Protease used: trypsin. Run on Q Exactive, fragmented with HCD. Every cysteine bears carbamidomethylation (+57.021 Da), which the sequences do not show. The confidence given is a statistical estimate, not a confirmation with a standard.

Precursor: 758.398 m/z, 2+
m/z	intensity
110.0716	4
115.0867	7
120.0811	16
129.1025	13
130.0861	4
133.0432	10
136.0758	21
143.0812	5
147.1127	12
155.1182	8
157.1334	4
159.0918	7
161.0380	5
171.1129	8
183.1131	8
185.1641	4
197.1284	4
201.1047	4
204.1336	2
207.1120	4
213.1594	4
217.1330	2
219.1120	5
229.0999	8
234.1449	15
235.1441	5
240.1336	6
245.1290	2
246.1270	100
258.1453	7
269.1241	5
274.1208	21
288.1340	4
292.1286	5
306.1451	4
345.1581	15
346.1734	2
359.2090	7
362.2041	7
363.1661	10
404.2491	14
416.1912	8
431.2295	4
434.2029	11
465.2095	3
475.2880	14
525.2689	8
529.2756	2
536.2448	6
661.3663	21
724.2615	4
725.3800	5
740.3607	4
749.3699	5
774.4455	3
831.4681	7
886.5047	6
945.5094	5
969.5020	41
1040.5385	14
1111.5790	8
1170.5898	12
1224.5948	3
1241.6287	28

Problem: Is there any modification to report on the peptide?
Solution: Nope.

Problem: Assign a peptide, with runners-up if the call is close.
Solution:
1. IGSFAAPFTVYSQK (high, 99%)

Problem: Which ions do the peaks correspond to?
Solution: 120.0811: imm F, 129.1025: y1-H2O, 130.0861: y1-NH3, 136.0758: imm Y, 147.1127: y1, 171.1129: b2, 240.1336: b3-H2O, 258.1453: b3, 274.1208: internal GSF-H2O, 288.1340: internal SFA-H2O, 292.1286: internal GSF, 306.1451: internal SFA, 346.1734: internal PFT, 362.2041: y3, 363.1661: internal GSFA, 525.2689: y4, 529.2756: b6-H2O, 725.3800: y6, 969.5020: y8, 1040.5385: y9, 1111.5790: y10, 1241.6287: b12

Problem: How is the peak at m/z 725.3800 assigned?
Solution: m/z 725.3800 is identified as y6, representing the last 6 residues (TVYSQK), charge 1+.

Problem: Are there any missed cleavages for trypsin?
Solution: Missed sites: 0.

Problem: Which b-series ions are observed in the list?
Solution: b2, b3 and b12.